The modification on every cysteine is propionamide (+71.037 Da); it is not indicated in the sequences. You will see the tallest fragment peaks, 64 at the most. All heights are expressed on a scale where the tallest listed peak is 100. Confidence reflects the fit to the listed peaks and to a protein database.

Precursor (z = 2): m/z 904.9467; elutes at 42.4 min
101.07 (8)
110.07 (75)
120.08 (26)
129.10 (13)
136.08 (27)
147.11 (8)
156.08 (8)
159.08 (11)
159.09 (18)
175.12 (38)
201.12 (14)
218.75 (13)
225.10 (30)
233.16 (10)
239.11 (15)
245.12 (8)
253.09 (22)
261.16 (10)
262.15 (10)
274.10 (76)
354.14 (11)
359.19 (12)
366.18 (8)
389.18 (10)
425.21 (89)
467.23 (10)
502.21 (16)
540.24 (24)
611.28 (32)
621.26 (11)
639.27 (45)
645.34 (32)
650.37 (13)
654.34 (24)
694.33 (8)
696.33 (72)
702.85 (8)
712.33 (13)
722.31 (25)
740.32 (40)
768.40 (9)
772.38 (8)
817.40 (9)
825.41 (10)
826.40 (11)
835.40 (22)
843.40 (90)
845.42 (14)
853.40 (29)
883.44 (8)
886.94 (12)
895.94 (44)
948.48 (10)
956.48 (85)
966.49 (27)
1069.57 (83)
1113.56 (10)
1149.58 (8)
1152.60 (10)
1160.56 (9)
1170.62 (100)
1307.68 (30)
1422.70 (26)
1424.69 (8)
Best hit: TGDIDHTLLFGVDYSR
Estimated probability: 99%
Alternatives: -
Modified residues: none
Precursor mass error: +2.6 ppm
Share of listed intensity explained: 88%
Backbone bonds with an ion: 13 of 15
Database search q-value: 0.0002
Observed mass: 1807.879 Da
Residues whose order the peaks leave open: T1-G2, G11-V12
Annotation:
- y1, 175.12
- y2, 262.15
- y3, 425.21
- y4, 540.24
- y6, 696.33
- y7, 843.40
- y8, 956.48
- y9, 1069.57
- y10, 1170.62
- y11, 1307.68
- y11++, 654.34
- y12, 1422.70
- y13++, 768.40
- b2, 159.08
- b3, 274.10
- b5, 502.21
- b6, 639.27
- b7, 740.32
- b8, 853.40
- b9, 966.49
- b10, 1113.56
- y2-NH3, 245.12
- y10-H2O, 1152.60
- y11-H2O++, 645.34
- y12-H2O++, 702.85
- y14-NH3++, 817.40
- y15-H2O++, 845.42
- b6-H2O, 621.26
- b7-H2O, 722.31
- b8-H2O, 835.40
- b9-H2O, 948.48
- a6, 611.28
- a8, 825.41
- p-H2O++, 895.94
- internal DH-CO, 225.10
- internal LF-CO, 233.16
- internal HT, 239.11
- internal DH, 253.09
- internal LF, 261.16
- internal DHT, 354.14
- internal IDH, 366.18
- internal IDHT, 467.23
- imm H, 110.07
- imm F, 120.08
- imm Y, 136.08

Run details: The proteins had been digested by trypsin. The data come from Q Exactive.